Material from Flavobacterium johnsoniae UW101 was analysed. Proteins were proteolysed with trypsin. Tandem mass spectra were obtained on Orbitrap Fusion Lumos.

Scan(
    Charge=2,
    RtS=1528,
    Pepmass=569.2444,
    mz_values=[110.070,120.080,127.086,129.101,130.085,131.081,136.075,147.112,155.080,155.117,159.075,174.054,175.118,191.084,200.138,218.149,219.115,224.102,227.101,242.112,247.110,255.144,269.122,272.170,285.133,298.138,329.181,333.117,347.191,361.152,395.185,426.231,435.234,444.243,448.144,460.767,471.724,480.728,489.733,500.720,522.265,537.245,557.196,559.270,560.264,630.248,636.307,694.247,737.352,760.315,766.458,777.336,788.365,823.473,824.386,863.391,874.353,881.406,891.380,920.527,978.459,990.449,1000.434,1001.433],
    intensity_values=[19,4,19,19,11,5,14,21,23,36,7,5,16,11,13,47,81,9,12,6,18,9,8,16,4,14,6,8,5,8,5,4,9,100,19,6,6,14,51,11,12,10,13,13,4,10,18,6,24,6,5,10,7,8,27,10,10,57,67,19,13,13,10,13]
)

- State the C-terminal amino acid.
  K = lysine.

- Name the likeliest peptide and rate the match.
  M[+15.9949]VNW[+31.9898]DPEAK
Match confidence: 90%

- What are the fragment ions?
  147.112	y_1
218.149	y_2
347.191	y_3
444.243	y_4
559.270	y_5
777.336	y_6
891.380	y_7
990.449	y_8
247.110	b_2
361.152	b_3
694.247	b_5
129.101	y_1-H2O
130.085	y_1-NH3
200.138	y_2-H2O
329.181	y_3-H2O
426.231	y_4-H2O
760.315	y_6-NH3
874.353	y_7-NH3
630.248	b_5-CH4SO
219.115	a_2
537.245	prec-CH4SO++
298.138	int(PEA)
448.144	int(NW[+31.9898]D)

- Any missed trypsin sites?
  Count: 0.

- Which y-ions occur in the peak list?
  y1, y2, y3, y4, y5, y6, y7 and y8.

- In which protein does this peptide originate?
  Valine--tRNA ligase (valS, A5FHM0), residues 172 to 180.

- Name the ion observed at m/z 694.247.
  The annotation at m/z 694.247 is b_5, which stands for the first 5 residues (MVNWD), charge 1+.